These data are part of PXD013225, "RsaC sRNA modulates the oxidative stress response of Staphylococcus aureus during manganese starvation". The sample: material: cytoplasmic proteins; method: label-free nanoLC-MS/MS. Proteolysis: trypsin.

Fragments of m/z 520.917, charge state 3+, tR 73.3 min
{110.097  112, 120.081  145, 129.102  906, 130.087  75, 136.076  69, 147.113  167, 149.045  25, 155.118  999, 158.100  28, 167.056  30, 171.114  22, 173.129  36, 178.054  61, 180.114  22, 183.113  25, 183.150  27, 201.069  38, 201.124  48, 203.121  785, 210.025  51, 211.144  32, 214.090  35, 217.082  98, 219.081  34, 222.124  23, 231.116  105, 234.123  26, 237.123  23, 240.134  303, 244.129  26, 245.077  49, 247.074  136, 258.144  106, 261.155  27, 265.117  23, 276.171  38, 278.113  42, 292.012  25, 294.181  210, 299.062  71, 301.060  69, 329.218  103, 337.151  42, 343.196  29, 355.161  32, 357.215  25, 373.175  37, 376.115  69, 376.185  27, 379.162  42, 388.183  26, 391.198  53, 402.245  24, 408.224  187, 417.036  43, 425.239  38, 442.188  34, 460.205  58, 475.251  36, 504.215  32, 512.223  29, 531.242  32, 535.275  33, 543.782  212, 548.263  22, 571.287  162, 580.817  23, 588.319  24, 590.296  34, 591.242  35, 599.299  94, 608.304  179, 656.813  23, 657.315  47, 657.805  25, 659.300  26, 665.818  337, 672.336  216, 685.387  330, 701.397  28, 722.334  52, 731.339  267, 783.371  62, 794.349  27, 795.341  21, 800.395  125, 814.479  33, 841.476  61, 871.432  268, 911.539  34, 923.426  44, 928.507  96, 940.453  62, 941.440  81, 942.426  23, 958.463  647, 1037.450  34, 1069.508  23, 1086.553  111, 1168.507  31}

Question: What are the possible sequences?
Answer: VMDEKSAQTYNFK
ID confidence: 0.99

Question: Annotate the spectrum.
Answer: 120.08 is imm. F, 129.10 is y1-H2O, 130.09 is y1-NH3, 136.08 is imm. Y, 147.11 is y1, 203.12 is a2, 217.08 is internal DE-CO, 219.08 is internal MD-CO, 231.12 is b2, 237.12 is internal TY-CO, 240.13 is internal EK-H2O, 245.08 is internal DE, 247.07 is internal MD, 258.14 is internal EK, 265.12 is internal TY, 276.17 is y2-H2O, 278.11 is internal YN, 294.18 is y2, 376.12 is internal MDE, 379.16 is internal TYN, 388.18 is internal SAQT, 391.20 is y3-NH3, 408.22 is y3, 460.21 is internal DEKS, 504.22 is internal MDEK, 535.28 is y9-NH3 2+, 543.78 is y9 2+, 571.29 is y4, 599.30 is y10-H2O 2+, 608.30 is y10 2+, 656.81 is y11-H2O 2+, 665.82 is y11 2+, 672.34 is y5, 722.33 is y12-H2O 2+, 731.34 is y12 2+, 783.37 is y6-NH3, 800.40 is y6, 871.43 is y7, 940.45 is y8-H2O, 941.44 is y8-NH3, 958.46 is y8, 1086.55 is y9

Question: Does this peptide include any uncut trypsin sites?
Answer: 1 altogether: after K5.

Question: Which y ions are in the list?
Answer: y1, y2, y3, y4, y5, y6, y7, y8, y9, y10, y11 and y12.